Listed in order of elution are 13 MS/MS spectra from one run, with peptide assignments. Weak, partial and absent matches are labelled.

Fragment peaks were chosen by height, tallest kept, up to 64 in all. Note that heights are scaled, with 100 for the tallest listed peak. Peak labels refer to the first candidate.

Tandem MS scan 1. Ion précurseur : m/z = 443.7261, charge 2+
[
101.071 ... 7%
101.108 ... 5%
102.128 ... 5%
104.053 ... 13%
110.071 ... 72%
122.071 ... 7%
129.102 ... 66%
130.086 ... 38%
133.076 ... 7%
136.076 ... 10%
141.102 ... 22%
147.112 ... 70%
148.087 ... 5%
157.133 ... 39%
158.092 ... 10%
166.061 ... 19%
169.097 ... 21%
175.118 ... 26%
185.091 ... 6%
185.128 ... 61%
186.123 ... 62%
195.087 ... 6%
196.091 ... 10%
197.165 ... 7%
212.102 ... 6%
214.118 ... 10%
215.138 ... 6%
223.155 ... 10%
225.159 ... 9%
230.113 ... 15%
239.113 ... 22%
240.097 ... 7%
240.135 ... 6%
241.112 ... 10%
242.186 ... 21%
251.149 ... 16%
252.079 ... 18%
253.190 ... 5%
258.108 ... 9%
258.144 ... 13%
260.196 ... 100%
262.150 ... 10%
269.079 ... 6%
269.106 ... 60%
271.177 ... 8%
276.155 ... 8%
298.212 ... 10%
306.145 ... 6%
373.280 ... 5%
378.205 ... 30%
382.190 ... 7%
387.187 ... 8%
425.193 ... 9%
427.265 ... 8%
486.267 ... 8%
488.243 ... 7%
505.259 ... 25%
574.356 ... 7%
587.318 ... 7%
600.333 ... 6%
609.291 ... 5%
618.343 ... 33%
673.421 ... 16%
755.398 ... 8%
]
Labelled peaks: y1 +K = 147.112 | y2 +E = 276.155 | y4 +TQ = 505.259 | y5 +L = 618.343 | y6 +H = 755.398 | y6 2+ = 378.205 | b2 +MH = 269.106 | b3 +L = 382.190 | y1-H2O = 129.102 | y1-NH3 = 130.086 | y2-H2O = 258.144 | y3-NH3 = 387.187 | y5-H2O = 600.333 | a2 = 241.112 | Imm-Q = 101.071 | Imm-K = 101.108 | Imm-M = 104.053 | Imm-H = 110.071
Suggested sequence: MHLTQEK (leaning, 75%)

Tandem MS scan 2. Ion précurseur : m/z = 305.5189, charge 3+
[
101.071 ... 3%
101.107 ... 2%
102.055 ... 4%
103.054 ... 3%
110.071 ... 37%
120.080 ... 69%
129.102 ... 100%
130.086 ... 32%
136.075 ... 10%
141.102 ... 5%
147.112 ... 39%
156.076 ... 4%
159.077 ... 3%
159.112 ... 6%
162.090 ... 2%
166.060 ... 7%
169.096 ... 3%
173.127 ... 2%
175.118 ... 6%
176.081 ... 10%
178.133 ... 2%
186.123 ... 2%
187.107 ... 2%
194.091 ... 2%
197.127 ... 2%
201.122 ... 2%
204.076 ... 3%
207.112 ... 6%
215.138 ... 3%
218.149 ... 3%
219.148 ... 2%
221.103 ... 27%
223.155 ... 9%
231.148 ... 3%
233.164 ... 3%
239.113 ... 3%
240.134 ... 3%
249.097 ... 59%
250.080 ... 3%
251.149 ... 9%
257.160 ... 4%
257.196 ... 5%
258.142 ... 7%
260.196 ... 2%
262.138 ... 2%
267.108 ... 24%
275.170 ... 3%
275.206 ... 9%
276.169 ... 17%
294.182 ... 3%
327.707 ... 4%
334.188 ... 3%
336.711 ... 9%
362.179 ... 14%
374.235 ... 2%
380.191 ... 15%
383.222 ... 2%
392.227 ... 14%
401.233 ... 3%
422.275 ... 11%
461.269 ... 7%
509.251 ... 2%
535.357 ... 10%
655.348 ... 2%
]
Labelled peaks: y1 +K = 147.112 | y2 +K = 275.206 | y3 +F = 422.275 | y4 +I = 535.357 | y5 2+ +H = 336.711 | y6 2+ +E = 401.233 | b3 +LEH = 380.191 | y1-H2O = 129.102 | y1-NH3 = 130.086 | y2-H2O = 257.196 | y6-H2O 2+ = 392.227 | b3-H2O = 362.179 | a2 = 215.138 | Imm-K = 101.107 | Imm-E = 102.055 | Imm-H = 110.071 | Imm-F = 120.080
Suggested sequence: LEHIFKK (confident, 98%)
Modified residues: none
Cleavages seen: 6 of 6

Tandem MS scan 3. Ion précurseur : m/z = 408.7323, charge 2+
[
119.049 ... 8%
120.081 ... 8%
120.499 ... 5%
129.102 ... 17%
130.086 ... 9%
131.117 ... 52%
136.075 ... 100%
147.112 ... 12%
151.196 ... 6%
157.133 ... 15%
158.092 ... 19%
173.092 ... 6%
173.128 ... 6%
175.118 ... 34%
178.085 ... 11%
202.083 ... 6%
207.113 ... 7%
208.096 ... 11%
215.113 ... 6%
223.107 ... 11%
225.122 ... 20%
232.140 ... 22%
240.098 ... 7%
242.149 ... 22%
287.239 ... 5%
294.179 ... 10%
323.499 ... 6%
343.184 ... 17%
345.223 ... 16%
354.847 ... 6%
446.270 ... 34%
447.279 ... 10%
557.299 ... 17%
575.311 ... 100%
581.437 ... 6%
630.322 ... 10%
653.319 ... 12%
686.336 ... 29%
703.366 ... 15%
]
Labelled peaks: y1 +R = 175.118 | y2 +G = 232.140 | y3 +L = 345.223 | y4 +T = 446.270 | y5 +E = 575.311 | y6 +Q = 703.366 | b2 +LQ = 242.149 | y1-NH3 = 158.092 | y2-NH3 = 215.113 | y5-H2O = 557.299 | y6-NH3 = 686.336 | y6-H2O 2+ = 343.184 | b2-NH3 = 225.122
Suggested sequence: LQETLGR (confident, 99%)
Modified residues: none
Cleavages seen: 6 of 6

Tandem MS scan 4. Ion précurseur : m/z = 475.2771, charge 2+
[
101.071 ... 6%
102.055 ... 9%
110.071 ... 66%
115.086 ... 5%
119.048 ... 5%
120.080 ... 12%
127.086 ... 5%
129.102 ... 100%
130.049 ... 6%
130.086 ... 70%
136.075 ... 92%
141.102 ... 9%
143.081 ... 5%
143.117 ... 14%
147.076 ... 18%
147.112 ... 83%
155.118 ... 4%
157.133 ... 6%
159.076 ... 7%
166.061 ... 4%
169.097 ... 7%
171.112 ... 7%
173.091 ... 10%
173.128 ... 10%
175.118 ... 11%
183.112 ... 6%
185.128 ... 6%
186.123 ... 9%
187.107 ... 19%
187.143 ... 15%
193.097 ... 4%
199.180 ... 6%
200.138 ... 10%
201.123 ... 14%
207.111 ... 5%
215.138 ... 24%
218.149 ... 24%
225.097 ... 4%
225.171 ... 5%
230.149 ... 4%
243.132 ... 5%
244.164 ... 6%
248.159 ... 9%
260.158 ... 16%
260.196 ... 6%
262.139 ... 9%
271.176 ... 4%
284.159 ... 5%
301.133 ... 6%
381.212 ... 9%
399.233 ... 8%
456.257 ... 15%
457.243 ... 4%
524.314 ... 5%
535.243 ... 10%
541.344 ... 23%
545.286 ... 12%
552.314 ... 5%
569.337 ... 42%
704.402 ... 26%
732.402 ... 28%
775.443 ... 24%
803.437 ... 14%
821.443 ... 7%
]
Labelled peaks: y1 +K = 147.112 | y2 +A = 218.149 | y3 +Y = 381.212 | b3 +RLE = 399.233 | b4 +G = 456.257 | b5 +I = 569.337 | b6 +Y = 732.402 | b7 +A = 803.437 | y1-H2O = 129.102 | y1-NH3 = 130.086 | y2-H2O = 200.138 | y2-NH3 = 201.123 | b5-NH3 = 552.314 | a5 = 541.344 | a6 = 704.402 | a7 = 775.443 | GI-CO internal = 143.117 | GI internal = 171.112 | LE-CO internal = 215.138 | LE internal = 243.132 | Imm-E = 102.055 | Imm-Y = 136.075
Suggested sequence: RLEGIYAK (leaning, 80%)

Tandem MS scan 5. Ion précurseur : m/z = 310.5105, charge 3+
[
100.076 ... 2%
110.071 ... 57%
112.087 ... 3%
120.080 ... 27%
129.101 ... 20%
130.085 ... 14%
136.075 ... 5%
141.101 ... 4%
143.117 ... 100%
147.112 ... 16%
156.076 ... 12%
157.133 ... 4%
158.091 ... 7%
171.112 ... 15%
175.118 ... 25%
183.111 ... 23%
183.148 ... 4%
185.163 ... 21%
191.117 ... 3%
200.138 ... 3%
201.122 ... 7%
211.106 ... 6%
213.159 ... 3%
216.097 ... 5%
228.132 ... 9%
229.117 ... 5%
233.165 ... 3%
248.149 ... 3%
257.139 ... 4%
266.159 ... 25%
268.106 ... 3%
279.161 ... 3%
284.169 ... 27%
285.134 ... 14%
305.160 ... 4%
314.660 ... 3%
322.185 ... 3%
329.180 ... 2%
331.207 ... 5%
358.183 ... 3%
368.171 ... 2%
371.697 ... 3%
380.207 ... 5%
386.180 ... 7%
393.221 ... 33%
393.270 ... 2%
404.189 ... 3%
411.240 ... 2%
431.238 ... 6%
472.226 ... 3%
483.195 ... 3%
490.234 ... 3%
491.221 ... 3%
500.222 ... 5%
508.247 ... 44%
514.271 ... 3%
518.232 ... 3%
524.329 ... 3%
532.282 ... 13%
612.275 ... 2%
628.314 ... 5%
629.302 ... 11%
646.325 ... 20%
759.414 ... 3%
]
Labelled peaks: y1 +K = 147.112 | y2 +H = 284.169 | y3 +F = 431.238 | y4 +T = 532.282 | y5 +N = 646.325 | y6 +L = 759.414 | y6 2+ = 380.207 | b2 +AV = 171.112 | y1-H2O = 129.101 | y1-NH3 = 130.085 | y2-H2O = 266.159 | y4-H2O = 514.271 | y5-H2O = 628.314 | y5-NH3 = 629.302 | y5-H2O 2+ = 314.660 | y6-NH3 2+ = 371.697 | a2 = 143.117 | VL-CO internal = 185.163 | LN-CO internal = 200.138 | VL internal = 213.159 | NT internal = 216.097 | LN internal = 228.132 | FH-CO internal = 257.139 | FH internal = 285.134 | LNT internal = 329.180 | TFH-H2O internal = 368.171 | TFH internal = 386.180 | NTFH internal = 500.222 | Imm-H = 110.071 | Imm-F = 120.080
Suggested sequence: AVLNTFHK (confident, 98%)
Modified residues: none
Cleavages seen: 6 of 7

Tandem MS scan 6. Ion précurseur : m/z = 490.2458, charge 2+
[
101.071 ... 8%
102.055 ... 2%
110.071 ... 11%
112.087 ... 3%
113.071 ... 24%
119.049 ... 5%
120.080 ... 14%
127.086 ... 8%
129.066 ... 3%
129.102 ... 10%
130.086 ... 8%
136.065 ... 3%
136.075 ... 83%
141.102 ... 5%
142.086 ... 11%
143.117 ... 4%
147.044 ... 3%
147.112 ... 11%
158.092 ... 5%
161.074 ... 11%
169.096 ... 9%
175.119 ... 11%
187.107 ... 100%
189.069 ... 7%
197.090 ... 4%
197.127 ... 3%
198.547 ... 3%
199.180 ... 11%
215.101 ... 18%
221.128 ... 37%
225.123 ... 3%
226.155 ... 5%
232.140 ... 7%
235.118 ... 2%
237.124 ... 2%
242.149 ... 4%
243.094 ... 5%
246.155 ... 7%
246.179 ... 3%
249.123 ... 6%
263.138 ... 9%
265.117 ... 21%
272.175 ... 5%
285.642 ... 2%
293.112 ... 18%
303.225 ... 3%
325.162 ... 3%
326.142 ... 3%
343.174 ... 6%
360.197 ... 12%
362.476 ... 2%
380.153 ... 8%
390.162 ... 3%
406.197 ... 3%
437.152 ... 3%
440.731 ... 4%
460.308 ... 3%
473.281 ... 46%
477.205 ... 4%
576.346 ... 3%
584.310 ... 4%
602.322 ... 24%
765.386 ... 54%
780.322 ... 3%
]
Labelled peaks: y1 +R = 175.119 | y2 +G = 232.140 | y3 +Q = 360.197 | y4 +L = 473.281 | y5 +E = 602.322 | y6 +Y = 765.386 | b2 +DV = 215.101 | y1-NH3 = 158.092 | y3-NH3 = 343.174 | y5-H2O = 584.310 | b2-H2O = 197.090 | a2 = 187.107 | LQ internal = 242.149 | VY internal = 263.138 | YE-CO internal = 265.117 | YE internal = 293.112 | YEL internal = 406.197 | Imm-Q = 101.071 | Imm-E = 102.055 | Imm-R-NH3 = 112.087 | Imm-Y = 136.075
Suggested sequence: DVYELQGR (fairly confident, 95%)
Modified residues: none
Cleavages seen: 6 of 7

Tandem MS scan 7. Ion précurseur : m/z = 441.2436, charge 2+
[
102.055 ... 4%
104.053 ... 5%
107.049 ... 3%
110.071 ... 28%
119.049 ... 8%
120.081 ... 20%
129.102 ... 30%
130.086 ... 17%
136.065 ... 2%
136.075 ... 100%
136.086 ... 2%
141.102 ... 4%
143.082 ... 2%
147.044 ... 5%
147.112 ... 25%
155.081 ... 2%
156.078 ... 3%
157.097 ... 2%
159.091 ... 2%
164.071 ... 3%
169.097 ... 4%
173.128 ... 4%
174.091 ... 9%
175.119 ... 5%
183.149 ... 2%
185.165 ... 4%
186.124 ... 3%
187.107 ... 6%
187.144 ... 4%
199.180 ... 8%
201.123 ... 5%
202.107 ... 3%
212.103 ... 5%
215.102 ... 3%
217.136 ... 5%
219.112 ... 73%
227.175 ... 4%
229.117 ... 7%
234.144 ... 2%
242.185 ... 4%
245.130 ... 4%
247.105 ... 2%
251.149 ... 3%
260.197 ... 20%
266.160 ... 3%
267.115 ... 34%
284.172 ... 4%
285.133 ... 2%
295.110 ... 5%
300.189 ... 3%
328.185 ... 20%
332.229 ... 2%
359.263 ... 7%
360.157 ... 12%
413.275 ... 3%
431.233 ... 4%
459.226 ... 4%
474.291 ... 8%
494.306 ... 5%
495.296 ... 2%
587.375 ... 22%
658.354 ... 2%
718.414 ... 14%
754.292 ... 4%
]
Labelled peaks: y1 +K = 147.112 | y2 +L = 260.197 | y3 +V = 359.263 | y4 +D = 474.291 | y5 +L = 587.375 | y6 +M = 718.414 | b2 +YM = 295.110 | y1-H2O = 129.102 | y1-NH3 = 130.086 | y2-H2O = 242.185 | a2 = 267.115 | DV-CO internal = 187.107 | LD-CO internal = 201.123 | DV internal = 215.102 | ML-CO internal = 217.136 | LD internal = 229.117 | ML internal = 245.130 | LDV internal = 328.185 | MLD internal = 360.157 | MLDV internal = 459.226 | Imm-M = 104.053 | Imm-Y = 136.075
Suggested sequence: YMLDVLK (fairly confident, 95%)
Modified residues: none
Cleavages seen: 6 of 6

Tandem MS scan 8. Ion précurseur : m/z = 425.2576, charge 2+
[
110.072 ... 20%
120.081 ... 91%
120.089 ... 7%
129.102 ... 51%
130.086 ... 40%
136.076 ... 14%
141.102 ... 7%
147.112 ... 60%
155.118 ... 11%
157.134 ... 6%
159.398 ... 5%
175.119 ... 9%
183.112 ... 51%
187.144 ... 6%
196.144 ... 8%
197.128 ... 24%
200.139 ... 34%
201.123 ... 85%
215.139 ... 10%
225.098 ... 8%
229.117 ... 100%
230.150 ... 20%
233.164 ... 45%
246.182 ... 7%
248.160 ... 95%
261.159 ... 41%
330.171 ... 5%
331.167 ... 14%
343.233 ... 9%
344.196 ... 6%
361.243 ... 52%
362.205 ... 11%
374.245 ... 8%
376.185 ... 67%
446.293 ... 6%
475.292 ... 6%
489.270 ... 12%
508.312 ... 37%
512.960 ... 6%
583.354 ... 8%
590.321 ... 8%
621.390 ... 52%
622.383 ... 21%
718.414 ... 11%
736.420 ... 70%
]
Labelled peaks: y1 +K = 147.112 | y2 +T = 248.160 | y3 +L = 361.243 | y4 +F = 508.312 | y5 +L = 621.390 | y6 +D = 736.420 | b2 +ID = 229.117 | b4 +LF = 489.270 | y1-H2O = 129.102 | y1-NH3 = 130.086 | y2-H2O = 230.150 | y3-H2O = 343.233 | y6-H2O = 718.414 | a2 = 201.123 | LT-CO internal = 187.144 | LT-H2O internal = 197.128 | LT internal = 215.139 | LF-CO internal = 233.164 | LF internal = 261.159 | FLT-H2O internal = 344.196 | FLT internal = 362.205 | LFL internal = 374.245 | DLF internal = 376.185 | LFLT internal = 475.292 | Imm-F = 120.081
Suggested sequence: IDLFLTK (fairly confident, 95%)
Modified residues: none
Cleavages seen: 6 of 6

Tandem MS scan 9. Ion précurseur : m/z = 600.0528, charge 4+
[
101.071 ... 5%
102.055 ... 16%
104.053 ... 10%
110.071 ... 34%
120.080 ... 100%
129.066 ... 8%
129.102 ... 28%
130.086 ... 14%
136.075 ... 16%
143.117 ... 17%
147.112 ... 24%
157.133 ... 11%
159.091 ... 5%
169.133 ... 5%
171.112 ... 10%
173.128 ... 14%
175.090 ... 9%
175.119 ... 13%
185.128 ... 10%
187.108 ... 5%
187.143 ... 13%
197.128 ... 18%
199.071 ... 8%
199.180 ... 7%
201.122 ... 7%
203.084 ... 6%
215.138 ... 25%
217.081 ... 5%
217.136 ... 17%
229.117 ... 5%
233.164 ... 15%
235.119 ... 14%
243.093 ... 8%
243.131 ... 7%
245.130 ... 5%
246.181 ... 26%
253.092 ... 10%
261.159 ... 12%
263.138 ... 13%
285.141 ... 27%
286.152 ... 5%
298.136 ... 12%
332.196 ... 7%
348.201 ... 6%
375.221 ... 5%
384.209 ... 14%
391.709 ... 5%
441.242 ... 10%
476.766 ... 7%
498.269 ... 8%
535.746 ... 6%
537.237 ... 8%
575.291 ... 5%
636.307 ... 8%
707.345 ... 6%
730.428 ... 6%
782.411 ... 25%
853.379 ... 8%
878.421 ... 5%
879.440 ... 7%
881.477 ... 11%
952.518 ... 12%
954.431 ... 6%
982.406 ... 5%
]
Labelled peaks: y1 +K = 147.112 | y2 +V = 246.181 | y4 +HD = 498.269 | y7 +GNI = 782.411 | y7 2+ = 391.709 | y8 +V = 881.477 | y8 2+ = 441.242 | y9 +A = 952.518 | y9 2+ = 476.766 | b2 +EI = 243.131 | y1-H2O = 129.102 | y1-NH3 = 130.086 | b5-H2O = 575.291 | b7-H2O = 853.379 | a1 = 102.055 | a2 = 215.138 | AV-CO internal = 143.117 | LA-CO internal = 157.133 | AV internal = 171.112 | LA internal = 185.128 | FL-CO internal = 233.164 | HD internal = 253.092 | FL internal = 261.159 | AFL internal = 332.196 | Imm-H = 110.071 | Imm-F = 120.080 | Imm-Y = 136.075
Suggested sequence: EIVNHYDENAFLAVGNIHDVK (fairly confident, 90%)
Modified residues: none
Cleavages seen: 7 of 20

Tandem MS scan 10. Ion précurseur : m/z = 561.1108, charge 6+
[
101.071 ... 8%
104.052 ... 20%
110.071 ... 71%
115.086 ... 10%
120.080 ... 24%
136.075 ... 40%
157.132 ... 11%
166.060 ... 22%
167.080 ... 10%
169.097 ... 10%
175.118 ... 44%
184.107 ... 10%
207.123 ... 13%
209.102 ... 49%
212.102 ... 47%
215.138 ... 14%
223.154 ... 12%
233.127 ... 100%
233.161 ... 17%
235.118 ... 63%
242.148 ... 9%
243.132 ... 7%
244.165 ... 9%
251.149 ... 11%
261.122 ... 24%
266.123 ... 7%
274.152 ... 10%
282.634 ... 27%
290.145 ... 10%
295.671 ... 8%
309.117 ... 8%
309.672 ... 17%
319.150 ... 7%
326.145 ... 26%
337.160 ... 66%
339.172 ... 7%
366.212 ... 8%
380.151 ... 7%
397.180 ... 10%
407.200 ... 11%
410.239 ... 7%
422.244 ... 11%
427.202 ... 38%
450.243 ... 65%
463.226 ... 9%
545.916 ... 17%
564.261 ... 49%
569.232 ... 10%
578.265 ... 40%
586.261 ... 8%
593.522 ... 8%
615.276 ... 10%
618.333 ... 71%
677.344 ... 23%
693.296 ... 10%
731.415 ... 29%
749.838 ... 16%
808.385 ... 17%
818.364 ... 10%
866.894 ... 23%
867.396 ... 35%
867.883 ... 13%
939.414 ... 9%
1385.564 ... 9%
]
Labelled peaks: y1 +R = 175.118 | y2 +D = 290.145 | y3 +H = 427.202 | y4 +H = 564.261 | y4 2+ = 282.634 | y5 +I = 677.344 | y5 2+ = 339.172 | y6 +M = 808.385 | y11 2+ = 693.296 | y12 2+ +I = 749.838 | y13 2+ +H = 818.364 | y13 3+ = 545.916 | y14 2+ +P = 866.894 | y14 3+ = 578.265 | b2 +AH = 209.102 | b3 +Q = 337.160 | b4 +L = 450.243 | b5 2+ +P = 274.152 | b6 +A = 618.333 | b6 2+ = 309.672 | b7 +L = 731.415 | b7 2+ = 366.212 | b3-H2O = 319.150 | PA internal = 169.097 | PN-CO internal = 184.107 | PH-CO internal = 207.123 | PN internal = 212.102 | LE-CO internal = 215.138 | HI-CO internal = 223.154 | PY-CO internal = 233.127 | PH internal = 235.118 | QL internal = 242.148 | LE internal = 243.132 | HI internal = 251.149 | PY internal = 261.122 | HQ internal = 266.123 | PNN internal = 326.145 | PNNA internal = 397.180 | QLPA internal = 410.239 | PHID internal = 463.226 | PYPNN internal = 586.261 | Imm-Q = 101.071 | Imm-M = 104.052 | Imm-H = 110.071 | Imm-Y = 136.075 | y14 2+ M+1 = 867.396
Suggested sequence: AHQLPALPYPNNALEPHIDETTMMIHHDR (confident, 99%)
Modified residues: none
Cleavages seen: 16 of 28

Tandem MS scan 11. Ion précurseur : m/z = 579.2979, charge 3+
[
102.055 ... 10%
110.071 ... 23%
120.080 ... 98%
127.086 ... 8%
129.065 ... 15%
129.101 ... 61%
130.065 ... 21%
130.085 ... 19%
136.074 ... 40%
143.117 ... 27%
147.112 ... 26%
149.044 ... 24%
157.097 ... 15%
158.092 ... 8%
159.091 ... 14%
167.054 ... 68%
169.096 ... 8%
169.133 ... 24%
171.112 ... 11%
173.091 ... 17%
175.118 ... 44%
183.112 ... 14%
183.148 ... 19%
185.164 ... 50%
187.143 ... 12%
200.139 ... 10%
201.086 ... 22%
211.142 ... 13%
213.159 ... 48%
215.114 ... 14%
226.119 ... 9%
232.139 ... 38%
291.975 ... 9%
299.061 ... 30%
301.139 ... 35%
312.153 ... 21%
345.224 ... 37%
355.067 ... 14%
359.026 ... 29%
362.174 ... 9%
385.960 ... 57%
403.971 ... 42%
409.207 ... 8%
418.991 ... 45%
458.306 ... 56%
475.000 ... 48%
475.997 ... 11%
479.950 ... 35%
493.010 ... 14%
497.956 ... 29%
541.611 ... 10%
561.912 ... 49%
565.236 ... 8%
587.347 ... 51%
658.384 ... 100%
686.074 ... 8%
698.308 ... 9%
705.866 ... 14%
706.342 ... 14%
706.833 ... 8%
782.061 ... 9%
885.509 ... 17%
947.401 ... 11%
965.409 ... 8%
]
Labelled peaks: y1 +R = 175.118 | y2 +G = 232.139 | y3 +L = 345.224 | y4 +L = 458.306 | y5 +E = 587.347 | y6 +A = 658.384 | y9 +GGI = 885.509 | b2 +GV = 157.097 | b12 = 965.409 | y1-NH3 = 158.092 | y2-NH3 = 215.114 | b12-H2O = 947.401 | a2 = 129.101 | a3 = 200.139 | Imm-E = 102.055 | Imm-F = 120.080
Suggested sequence: GVAGM(+15.99)SGGFAGGIAELLGR (confident, 99%)
Modified residues: oxidation on M5
Cleavages seen: 9 of 18

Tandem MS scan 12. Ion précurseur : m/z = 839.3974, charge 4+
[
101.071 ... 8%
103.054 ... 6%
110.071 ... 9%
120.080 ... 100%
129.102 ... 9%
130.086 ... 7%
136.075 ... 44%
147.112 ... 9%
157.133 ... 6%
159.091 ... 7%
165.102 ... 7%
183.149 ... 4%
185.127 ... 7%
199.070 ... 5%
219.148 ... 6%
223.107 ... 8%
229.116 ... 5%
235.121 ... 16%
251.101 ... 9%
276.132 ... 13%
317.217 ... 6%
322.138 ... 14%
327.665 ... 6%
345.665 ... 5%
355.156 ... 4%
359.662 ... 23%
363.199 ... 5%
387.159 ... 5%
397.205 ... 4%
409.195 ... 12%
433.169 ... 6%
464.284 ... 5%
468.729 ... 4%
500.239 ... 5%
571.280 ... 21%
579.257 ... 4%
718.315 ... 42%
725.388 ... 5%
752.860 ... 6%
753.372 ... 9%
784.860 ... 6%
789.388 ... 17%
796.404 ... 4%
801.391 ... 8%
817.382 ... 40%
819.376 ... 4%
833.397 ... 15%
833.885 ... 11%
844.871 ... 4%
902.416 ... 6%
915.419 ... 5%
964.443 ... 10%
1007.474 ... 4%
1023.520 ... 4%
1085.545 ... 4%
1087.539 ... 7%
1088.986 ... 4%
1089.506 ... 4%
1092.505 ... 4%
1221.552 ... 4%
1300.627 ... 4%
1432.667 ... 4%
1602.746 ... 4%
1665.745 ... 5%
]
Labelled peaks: y1 +K = 147.112 | y3 +GL = 317.217 | y4 +F = 464.284 | y7 +NM(+15.99)A = 796.404 | y11 = 1300.627 | y13 2+ +HM = 784.860 | y14 2+ +P = 833.397 | b3 +DRD = 387.159 | b4 +I = 500.239 | b5 +A = 571.280 | b6 +M(+15.99) = 718.315 | b6 2+ = 359.662 | b7 +V = 817.382 | b7 2+ = 409.195 | b8 +F = 964.443 | b9 +Q = 1092.505 | y1-H2O = 129.102 | y1-NH3 = 130.086 | y9-CH4SO = 1023.520 | y14-CH4SO 2+ = 801.391 | a7 = 789.388 | IA-CO internal = 157.133 | IA internal = 185.127 | SY-CO internal = 223.107 | DI internal = 229.116 | SY internal = 251.101 | FQ internal = 276.132 | SYA internal = 322.138 | Imm-Q = 101.071 | Imm-H = 110.071 | Imm-F = 120.080 | Imm-Y = 136.075
Suggested sequence: DRDIAM(+15.99)VFQSYALYPHMNVYQNM(+15.99)AFGLK (confident, 98%)
Modified residues: oxidation on M6 and oxidation on M23
Cleavages seen: 14 of 27

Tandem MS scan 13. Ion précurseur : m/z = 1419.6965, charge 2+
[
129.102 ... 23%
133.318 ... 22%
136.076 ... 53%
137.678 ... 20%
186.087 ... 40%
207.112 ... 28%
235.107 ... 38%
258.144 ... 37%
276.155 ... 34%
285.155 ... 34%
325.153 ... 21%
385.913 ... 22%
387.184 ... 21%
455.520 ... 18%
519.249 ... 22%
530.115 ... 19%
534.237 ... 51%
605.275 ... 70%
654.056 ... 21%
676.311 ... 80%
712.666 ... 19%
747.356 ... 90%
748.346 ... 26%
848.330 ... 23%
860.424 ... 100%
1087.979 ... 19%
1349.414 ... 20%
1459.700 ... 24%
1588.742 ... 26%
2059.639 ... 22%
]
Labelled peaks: y2 +EK = 276.155 | y4 +EE = 534.237 | y5 +A = 605.275 | y6 +A = 676.311 | y7 +A = 747.356 | y8 +L = 860.424 | b2 +YA = 235.107 | b5 +VGQ = 519.249 | y1-H2O = 129.102 | y2-H2O = 258.144 | y3-H2O = 387.184 | a2 = 207.112 | GQ internal = 186.087 | VGQ internal = 285.155 | Imm-Y = 136.076
Suggested sequence: YAVGQYNINNLEWTQAILAAAEEEK (fairly confident, 90%)
Modified residues: none
Cleavages seen: 8 of 24

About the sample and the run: The protease here was trypsin. Precursors were fragmented using HCD; instrument: Q Exactive.